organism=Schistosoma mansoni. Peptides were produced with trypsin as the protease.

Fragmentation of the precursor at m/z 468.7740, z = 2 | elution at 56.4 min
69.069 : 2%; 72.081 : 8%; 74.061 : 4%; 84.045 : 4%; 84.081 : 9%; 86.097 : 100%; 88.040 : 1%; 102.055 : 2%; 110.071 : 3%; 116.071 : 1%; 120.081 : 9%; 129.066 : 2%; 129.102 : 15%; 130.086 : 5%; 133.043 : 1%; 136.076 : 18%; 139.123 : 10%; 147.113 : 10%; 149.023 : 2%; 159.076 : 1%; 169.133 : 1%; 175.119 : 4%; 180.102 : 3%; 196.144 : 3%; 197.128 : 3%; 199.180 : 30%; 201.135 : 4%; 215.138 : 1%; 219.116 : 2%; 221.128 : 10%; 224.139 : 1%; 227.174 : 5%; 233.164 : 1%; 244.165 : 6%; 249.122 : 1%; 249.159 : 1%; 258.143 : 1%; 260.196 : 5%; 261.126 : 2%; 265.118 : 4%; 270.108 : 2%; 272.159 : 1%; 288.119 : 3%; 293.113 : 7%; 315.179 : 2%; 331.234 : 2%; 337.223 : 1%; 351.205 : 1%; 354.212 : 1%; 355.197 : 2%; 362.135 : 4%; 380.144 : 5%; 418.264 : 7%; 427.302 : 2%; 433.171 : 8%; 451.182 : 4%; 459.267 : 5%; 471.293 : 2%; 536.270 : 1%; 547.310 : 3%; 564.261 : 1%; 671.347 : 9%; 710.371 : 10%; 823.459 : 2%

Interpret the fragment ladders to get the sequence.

The 2+ precursor at m/z 468.7740 corresponds to a neutral mass of 935.533 Da.

The y series goes from the C-terminus, and its starting value is water plus a proton (19.018):
y1 147.113: +128.095 = K
y2 260.196: +113.083 = L/I
y3 331.234: +71.038 = A
y4 418.264: +87.030 = S
y5 547.310: +129.046 = E
y6 710.371: +163.061 = Y
y7 823.459: +113.088 = L/I
What remains between the final y ion and the whole peptide (MH+)? 113.08 = L/I

The peptide LIYESAIK is the match, with a theoretical mass of 935.533 Da. The ladders do not distinguish L from I.

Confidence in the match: almost certain, 99%
Peak annotations:
86.097: Imm-L/I
199.180: a2
136.076: Imm-Y
129.102: y1-H2O
710.371: y6
147.113: y1
84.081: Imm-K-NH3
293.113: YE internal
418.264: y4
260.196: y2
227.174: b2
130.086: y1-NH3
380.144: YES internal
84.045: Imm-E-H2O
451.182: YESA internal
362.135: YES-H2O internal
265.118: YE-CO internal
547.310: y5
288.119: ESA internal
331.234: y3
102.055: Imm-E
270.108: ESA-H2O internal
823.459: y7
272.159: SAI internal
159.076: SA internal